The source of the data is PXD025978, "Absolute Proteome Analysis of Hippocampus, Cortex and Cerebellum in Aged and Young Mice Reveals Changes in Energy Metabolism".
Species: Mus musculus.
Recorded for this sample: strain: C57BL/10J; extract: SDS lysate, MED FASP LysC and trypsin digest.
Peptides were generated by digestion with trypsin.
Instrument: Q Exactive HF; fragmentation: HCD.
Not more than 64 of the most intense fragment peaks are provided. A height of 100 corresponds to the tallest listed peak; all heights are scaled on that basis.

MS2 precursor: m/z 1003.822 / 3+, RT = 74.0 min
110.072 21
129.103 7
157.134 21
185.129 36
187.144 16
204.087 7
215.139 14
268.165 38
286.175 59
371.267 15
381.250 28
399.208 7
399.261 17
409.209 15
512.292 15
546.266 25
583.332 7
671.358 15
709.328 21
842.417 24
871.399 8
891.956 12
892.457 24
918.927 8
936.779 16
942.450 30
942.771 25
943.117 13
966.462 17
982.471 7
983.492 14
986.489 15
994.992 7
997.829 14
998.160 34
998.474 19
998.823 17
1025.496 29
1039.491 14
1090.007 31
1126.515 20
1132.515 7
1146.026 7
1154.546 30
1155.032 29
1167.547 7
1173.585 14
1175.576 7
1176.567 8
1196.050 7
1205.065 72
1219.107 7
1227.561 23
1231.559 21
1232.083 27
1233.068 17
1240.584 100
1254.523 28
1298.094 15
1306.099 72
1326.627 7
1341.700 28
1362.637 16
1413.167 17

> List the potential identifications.
  LATLMATEEGRPHFEVTSGSSVYHFDK (almost certain)

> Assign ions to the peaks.
1240.584 y(22)++, 1306.099 y(23)++, 1205.065 y(21)++, 286.175 b(3), 268.165 b(3)-H2O, 185.129 b(2), 998.160 p-NH3+++, 1090.007 y(19)++, 942.450 b(9)-H2O, 1154.546 y(20)++, 1025.496 y(18)++, 381.250 b(4)-H2O, 1232.083 y(22)-NH3++, 546.266 y(4), 842.417 b(15)++, 892.457 b(16)++ iso1, 1227.561 y(11), 110.072 H immonium, 157.134 a(2), 1231.559 y(22)-H2O++, 709.328 y(5), 1126.515 y(10), 399.261 b(4), 1413.167 y(25)++, 187.144 int. TL-CO, 1362.637 y(24)++, 512.292 b(5)-H2O, 409.209 y(3), 371.267 a(4), 997.829 p-H2O+++, 1173.585 b(11), 1039.491 y(9), 215.139 int. TL, 891.956 b(16)++, 918.927 y(16)++, 982.471 y(8), 129.103 y(1)-H2O, 1146.026 y(20)-NH3++, 1196.050 y(21)-H2O++, 583.332 b(6)-H2O, 1326.627 y(12)

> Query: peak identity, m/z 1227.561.
Peak at m/z 1227.561, assigned y(11): the last 11 residues (TSGSSVYHFDK), charge 1+.

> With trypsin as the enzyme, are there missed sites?
Zero.

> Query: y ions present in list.
y3, y4, y5, y8, y9, y10, y11, y12, y16, y18, y19, y20, y21, y22, y23, y24 and y25.